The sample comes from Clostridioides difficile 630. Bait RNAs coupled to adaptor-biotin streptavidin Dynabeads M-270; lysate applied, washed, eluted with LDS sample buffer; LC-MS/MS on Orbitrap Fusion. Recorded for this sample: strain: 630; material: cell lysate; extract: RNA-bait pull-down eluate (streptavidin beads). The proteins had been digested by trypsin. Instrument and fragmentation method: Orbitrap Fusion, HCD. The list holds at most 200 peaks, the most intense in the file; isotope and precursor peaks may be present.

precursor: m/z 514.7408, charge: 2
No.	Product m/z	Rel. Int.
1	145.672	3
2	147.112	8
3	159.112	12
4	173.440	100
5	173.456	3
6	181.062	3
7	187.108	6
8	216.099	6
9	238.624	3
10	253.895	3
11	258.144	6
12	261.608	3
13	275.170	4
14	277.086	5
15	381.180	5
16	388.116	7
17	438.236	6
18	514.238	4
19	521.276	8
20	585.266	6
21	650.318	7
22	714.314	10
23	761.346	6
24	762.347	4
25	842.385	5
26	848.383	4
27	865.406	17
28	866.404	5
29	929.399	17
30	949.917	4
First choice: VSQEM[+15.9949]YQK
How sure: 99%
Alternatives: none
Backbone bonds with an ion: 7 of 7
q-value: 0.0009
Neutral mass: 1027.467 Da
Identified fragments: y1 = 147.112 | a2 = 159.112 | b2 = 187.108 | y2-NH3 = 258.144 | y2 = 275.170 | y3 = 438.236 | y4 = 585.266 | y5-CH4SO = 650.318 | y5 = 714.314 | y6 = 842.385 | y7-CH4SO = 865.406 | y7-CH4SO 13C = 866.404 | y7 = 929.399